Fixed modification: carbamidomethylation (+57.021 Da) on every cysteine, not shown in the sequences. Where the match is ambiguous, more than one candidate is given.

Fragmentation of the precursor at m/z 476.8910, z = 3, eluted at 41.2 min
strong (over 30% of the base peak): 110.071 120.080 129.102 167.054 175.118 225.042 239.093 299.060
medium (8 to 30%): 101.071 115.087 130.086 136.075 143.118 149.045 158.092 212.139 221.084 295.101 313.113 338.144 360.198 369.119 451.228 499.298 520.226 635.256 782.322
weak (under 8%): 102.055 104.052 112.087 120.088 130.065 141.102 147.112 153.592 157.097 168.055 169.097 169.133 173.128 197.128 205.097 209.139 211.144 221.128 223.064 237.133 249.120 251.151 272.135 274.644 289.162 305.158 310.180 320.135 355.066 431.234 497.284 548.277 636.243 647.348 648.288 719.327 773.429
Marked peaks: {"175.118": "y1", "289.162": "y2", "360.198": "y3", "520.226": "y4", "635.256": "y5", "782.322": "y6", "338.144": "b3", "451.228": "b4", "548.277": "b5", "274.644": "b5²⁺", "647.348": "b6", "158.092": "y1-NH3", "272.135": "y2-NH3", "320.135": "b3-H2O", "102.055": "imm(E)", "110.071": "imm(H)", "112.087": "imm(R-NH3)", "120.080": "imm(F)"}
Candidate: AEHLPVFDCANR, probability 99%
PTMs: only the fixed ones | Calculated monoisotopic mass: 1427.6616 Da | Precursor mass error: -7.3 ppm | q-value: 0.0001 | From protein: Vitamin B12-dependent ribonucleotide reductase (nrdJ, A0A0K2GCN6) | Organism: Nitrospira moscoviensis | Measured neutral mass: 1427.651 Da

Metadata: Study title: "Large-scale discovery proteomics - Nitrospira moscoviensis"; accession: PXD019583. The sample derives from Nitrospira moscoviensis. Sample conditions: run type: fraction series; strain: M-1; genome: NZ_CP011801.1; material: cells; medium: NOB mineral salts medium with nitrite; setting: membrane bioreactor, steady state; extract: soluble protein fraction, high pH reversed-phase fractionated; fraction: high pH fraction 4. The digesting enzyme was trypsin. Run on Q Exactive.